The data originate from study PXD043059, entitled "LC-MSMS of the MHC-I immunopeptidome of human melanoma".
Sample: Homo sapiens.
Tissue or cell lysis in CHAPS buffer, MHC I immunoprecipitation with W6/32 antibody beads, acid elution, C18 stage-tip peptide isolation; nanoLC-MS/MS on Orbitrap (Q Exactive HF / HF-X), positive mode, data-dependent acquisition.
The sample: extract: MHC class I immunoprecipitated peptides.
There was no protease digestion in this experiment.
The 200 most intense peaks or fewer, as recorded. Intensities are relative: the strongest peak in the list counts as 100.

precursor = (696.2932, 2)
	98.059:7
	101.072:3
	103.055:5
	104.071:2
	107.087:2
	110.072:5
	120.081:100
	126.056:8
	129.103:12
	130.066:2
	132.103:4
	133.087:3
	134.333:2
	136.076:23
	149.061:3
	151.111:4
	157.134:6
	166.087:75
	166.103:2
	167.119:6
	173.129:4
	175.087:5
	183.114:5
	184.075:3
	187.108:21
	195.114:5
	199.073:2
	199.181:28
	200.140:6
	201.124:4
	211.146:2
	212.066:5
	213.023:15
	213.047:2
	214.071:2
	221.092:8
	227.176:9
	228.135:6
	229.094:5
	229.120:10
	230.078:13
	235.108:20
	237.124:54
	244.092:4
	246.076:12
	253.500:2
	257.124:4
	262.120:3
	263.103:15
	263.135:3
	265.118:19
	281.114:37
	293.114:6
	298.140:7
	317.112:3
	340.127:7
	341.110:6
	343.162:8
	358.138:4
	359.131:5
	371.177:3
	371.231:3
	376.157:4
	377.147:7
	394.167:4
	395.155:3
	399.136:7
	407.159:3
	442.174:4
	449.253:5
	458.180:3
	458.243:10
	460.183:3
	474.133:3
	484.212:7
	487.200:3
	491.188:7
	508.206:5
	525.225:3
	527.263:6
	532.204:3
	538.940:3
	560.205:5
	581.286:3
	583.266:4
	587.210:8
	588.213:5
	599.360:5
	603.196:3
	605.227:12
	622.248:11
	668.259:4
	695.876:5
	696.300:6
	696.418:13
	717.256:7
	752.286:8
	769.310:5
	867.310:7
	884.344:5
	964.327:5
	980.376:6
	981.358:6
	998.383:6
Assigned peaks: 166.087 y1+ +F, 281.114 y2+ +D, 265.118 b2+ +TY, 394.167 b3+ +E, 508.206 b4+ +N, 622.248 b5+ +N, 769.310 b6+ +F, 884.344 b7+ +D, 998.383 b8+ +N, 263.103 y2-H2O+, 605.227 b5-NH3+, 752.286 b6-NH3+, 867.310 b7-NH3+, 980.376 b8-H2O+, 981.358 b8-NH3+, 237.124 a2+, 200.140 internal-NL-CO, 201.124 internal-LD-CO, 228.135 internal-NL, 229.094 internal-NN, 229.120 internal-LD, 230.078 internal-DN, 244.092 internal-EN, 262.120 internal-NF, 293.114 internal-YE, 340.127 internal-ENN-H2O, 343.162 internal-DNL, 358.138 internal-ENN, 377.147 internal-NFD, 407.159 internal-YEN, 491.188 internal-NNFD, 120.081 immonium F, 136.076 immonium Y
Best hit: TYENNFDNLDF
ID confidence: confident
Next best: -
Modifications: none
Calculated monoisotopic mass: 1390.5677 Da
Cleavages seen: 9 of 10
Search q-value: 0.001
Protein: Cyclic AMP-dependent transcription factor ATF-6 alpha (ATF6, P18850)
Residues: 52-62
Taxon: Homo sapiens
Measured neutral mass: 1390.572 Da
Residues whose order the peaks leave open: T1-Y2